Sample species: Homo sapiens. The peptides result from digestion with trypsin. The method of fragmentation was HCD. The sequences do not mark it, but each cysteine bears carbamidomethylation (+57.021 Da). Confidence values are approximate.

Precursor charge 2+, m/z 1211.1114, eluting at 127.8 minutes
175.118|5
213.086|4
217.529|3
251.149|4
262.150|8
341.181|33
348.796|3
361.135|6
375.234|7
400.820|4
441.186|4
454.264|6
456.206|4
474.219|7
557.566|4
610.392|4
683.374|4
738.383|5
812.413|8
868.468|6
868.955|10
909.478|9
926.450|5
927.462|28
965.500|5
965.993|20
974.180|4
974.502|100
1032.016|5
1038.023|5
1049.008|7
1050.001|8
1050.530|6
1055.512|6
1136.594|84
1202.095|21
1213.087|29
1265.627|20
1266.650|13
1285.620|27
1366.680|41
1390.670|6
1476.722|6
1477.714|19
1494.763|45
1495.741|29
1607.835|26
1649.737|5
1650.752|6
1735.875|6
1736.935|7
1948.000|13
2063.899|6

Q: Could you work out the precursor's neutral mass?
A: Subtract 1.00728 from the m/z and multiply the result by 2: 2420.208 Da.

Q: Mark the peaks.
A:
175.118: y1
262.150: y2
375.234: y3
738.383: y6
926.450: y8
1136.594: y10
1265.627: y11
1366.680: y12
1607.835: y14
868.468: y15++
1948.000: y17
974.502: y17++
1032.016: y18++
474.219: b5
927.462: b9
1285.620: b12
1495.741: b14
1476.722: y13-H2O
1477.714: y13-NH3
965.500: y17-H2O++
965.993: y17-NH3++
341.181: b4-H2O
456.206: b5-H2O
909.478: b9-H2O
1202.095: prec-H2O++
213.086: int DP
361.135: int SSAD
454.264: int PDKL
683.374: int PDKLQT

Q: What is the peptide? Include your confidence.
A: ISSADPDKLQTEPLSTSFEISR
Reliability: firm
Other candidates: none found

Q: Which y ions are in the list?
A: y1, y2, y3, y6, y8, y10, y11, y12, y14, y15, y17 and y18.

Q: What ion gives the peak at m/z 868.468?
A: The ion observed at m/z 868.468 is y15++. It represents the last 15 residues (KLQTEPLSTSFEISR), charge 2+.

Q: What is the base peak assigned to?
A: m/z 974.502 is assigned as y17++, that is, the last 17 residues (PDKLQTEPLSTSFEISR), charge 2+.